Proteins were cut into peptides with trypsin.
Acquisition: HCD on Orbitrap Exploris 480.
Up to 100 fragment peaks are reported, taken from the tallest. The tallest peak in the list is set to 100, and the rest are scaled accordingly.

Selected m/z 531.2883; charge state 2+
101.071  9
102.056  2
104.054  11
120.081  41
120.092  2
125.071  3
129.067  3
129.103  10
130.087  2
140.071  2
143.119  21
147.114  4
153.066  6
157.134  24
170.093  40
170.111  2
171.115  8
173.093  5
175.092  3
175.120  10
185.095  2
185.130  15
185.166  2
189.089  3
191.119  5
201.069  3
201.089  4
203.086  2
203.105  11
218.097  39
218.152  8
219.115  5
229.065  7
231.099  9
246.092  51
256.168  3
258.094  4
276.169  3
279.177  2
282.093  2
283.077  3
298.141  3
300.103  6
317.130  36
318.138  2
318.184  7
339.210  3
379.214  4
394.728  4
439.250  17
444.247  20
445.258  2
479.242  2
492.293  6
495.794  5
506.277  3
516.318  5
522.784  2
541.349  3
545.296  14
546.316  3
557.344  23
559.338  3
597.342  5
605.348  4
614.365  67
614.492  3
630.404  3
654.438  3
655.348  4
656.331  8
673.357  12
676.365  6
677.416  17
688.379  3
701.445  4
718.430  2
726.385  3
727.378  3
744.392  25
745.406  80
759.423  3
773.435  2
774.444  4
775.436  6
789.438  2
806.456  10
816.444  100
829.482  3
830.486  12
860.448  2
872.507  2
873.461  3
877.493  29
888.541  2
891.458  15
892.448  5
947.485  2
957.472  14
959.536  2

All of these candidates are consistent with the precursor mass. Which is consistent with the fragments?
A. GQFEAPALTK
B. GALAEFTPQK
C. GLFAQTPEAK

C. Matched b and y ions per candidate: 1 for A, 2 for B and 9 for C.

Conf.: very high
Ions assigned:
147.114  y1
218.152  y2
444.247  y4
545.296  y5
673.357  y6
744.392  y7
891.458  y8
171.115  b2
318.184  b3
129.103  y1-H2O
130.087  y1-NH3
655.348  y6-H2O
656.331  y6-NH3
726.385  y7-H2O
873.461  y8-H2O
143.119  a2
101.071  imm Q
102.056  imm E
120.081  imm F
Another precursor seems to contribute: NMAMGPALTR/2 at m/z 531.27, with y1 175.120, b2 246.092, y2 276.169, b3 317.130, y5 557.344, y6 614.365, y7 745.406, y8 816.444, y9 947.485